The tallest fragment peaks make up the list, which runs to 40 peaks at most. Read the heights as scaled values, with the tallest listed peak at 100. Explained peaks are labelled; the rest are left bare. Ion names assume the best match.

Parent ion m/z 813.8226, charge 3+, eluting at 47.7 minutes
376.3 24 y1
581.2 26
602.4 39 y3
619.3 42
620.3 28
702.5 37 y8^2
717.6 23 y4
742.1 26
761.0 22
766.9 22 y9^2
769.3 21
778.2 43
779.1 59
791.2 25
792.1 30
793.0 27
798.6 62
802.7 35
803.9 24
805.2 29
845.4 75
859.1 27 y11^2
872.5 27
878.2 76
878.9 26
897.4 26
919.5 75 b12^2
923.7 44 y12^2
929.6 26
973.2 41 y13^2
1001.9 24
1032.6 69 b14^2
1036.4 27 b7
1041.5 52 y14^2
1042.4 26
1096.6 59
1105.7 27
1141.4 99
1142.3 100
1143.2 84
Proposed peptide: (tmt)-QHVEAIELESK(tmt)DLLK(tmt) (prob. 0.99)
Modified residues: a TMT 6/10/11-plex tag on the N-terminus, a TMT 6/10/11-plex tag on K11 and a TMT 6/10/11-plex tag on K15 | Elemental formula: C101[13C]12H190N23[15N]3O32 | Explained intensity: 29% | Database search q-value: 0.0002 | Residues whose order the peaks leave open: A5-I6, L8-K11

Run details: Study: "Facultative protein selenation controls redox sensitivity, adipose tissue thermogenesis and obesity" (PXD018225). The sample was prepared from Mus musculus. Digest: trypsin. Tandem mass spectra were obtained on LTQ Orbitrap Velos by means of CID fragmentation. Fragment masses are of low resolution, good to about 0.5 m/z.